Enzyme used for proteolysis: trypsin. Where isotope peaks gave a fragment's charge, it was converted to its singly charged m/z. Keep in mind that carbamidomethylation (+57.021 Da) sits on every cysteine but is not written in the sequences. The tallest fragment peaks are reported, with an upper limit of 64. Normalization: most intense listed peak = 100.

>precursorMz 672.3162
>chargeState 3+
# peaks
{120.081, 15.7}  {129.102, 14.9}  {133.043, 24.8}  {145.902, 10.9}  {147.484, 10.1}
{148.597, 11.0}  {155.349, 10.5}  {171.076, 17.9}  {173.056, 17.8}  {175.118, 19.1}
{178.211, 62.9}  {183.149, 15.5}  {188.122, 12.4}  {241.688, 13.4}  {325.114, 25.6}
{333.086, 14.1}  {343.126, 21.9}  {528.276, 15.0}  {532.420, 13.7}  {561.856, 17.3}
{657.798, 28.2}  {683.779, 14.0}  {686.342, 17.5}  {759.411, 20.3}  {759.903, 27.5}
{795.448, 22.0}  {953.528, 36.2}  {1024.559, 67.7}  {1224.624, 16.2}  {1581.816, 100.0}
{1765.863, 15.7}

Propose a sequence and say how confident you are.
GDCTPLM[Oxidation]EAASAGHVDIVR (0.99)

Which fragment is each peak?
  1581.816 y15
  1024.559 y10
  953.528 y9
  133.043 C(cam) immonium
  795.448 y7
  175.118 y1
  173.056 b2
  686.342 y13^2
  1224.624 y12
  333.086 b3

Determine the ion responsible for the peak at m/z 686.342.
That's y13^2 at m/z 686.342, in other words the last 13 residues (MEAASAGHVDIVR), charge 2+.

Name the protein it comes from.
Ankyrin repeat domain-containing protein 17 isoform X1 (LOC118270146, A0A9R0ECA8, Spodoptera frugiperda), residues 264 to 282 (not unique: other genes encoding it, 2).

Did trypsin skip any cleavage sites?
No missed cleavages.